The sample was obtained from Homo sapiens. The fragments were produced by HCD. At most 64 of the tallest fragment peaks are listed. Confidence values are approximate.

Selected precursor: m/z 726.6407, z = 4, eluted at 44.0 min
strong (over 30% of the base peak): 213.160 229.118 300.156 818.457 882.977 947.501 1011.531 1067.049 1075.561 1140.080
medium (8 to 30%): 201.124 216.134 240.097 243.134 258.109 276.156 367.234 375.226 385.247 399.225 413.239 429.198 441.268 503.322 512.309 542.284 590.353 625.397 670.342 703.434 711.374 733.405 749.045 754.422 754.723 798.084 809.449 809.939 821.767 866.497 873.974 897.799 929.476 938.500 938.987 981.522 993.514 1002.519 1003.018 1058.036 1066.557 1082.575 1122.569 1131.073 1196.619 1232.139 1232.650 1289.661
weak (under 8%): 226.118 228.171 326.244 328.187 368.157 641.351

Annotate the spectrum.
internal IS 201.124
b2 213.160
internal SK 216.134
internal KV 228.171
internal LD 229.118
internal EQ-H2O 240.097
internal LE 243.134
internal EQ 258.109
y2 276.156
internal LDA 300.156
b3 326.244
internal VLD 328.187
y3 375.226
y10 3+ 399.225
internal LDAL 413.239
internal DALE 429.198
b4 441.268
y4 503.322
b5 512.309
y5 590.353
b6 625.397
y6 703.434
y12 2+ 733.405
y20 3+ 798.084
y14-H2O 2+ 809.449
y14-NH3 2+ 809.939
y14 2+ 818.457
y21 3+ 821.767
y7 866.497
y15-H2O 2+ 873.974
y15 2+ 882.977
y23 3+ 897.799
y16-H2O 2+ 938.500
y16-NH3 2+ 938.987
y16 2+ 947.501
y8 981.522
y17-H2O 2+ 1002.519
y17-NH3 2+ 1003.018
y17 2+ 1011.531
y18-H2O 2+ 1066.557
y18-NH3 2+ 1067.049
y18 2+ 1075.561
y9 1082.575
b10-NH3 1122.569
y19-H2O 2+ 1131.073
y19 2+ 1140.080
y20 2+ 1196.619
y21 2+ 1232.139
y21 2+ M+1 1232.650
y22 2+ 1289.661

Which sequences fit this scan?
- IVLDALEQQEEGINRLTDYISKVKE, probability 0.99